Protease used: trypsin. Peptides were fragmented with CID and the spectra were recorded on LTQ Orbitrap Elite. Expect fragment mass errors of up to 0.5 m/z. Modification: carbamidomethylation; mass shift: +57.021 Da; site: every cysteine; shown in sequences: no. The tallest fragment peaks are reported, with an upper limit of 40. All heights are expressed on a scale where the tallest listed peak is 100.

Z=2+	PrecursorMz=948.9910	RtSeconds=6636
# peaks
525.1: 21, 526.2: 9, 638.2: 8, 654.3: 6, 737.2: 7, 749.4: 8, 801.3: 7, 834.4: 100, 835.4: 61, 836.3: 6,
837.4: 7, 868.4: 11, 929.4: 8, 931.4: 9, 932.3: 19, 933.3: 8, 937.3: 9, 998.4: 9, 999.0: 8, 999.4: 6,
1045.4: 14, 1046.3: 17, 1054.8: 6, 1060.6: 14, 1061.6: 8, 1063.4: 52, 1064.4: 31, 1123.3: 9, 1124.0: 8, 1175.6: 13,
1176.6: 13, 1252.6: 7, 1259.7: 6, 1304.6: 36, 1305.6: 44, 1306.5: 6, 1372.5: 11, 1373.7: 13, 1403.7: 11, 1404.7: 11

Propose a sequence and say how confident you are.
#1 MFSQVEDLLPVISFGSK	confident

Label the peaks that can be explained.
525.1: y5+
526.2: y5+ iso1
638.2: y6+
737.2: y7+
834.4: y8+
835.4: y8+ iso1
837.4: b7+
929.4: y9-H2O+
932.3: b8-H2O+
1045.4: b9-H2O+
1046.3: b9-NH3+
1060.6: y10+
1061.6: y10+ iso1
1063.4: b9+
1064.4: b9+ iso1
1175.6: y11+
1259.7: b11+
1304.6: y12+
1372.5: b12+
1403.7: y13+
1404.7: y13+ iso1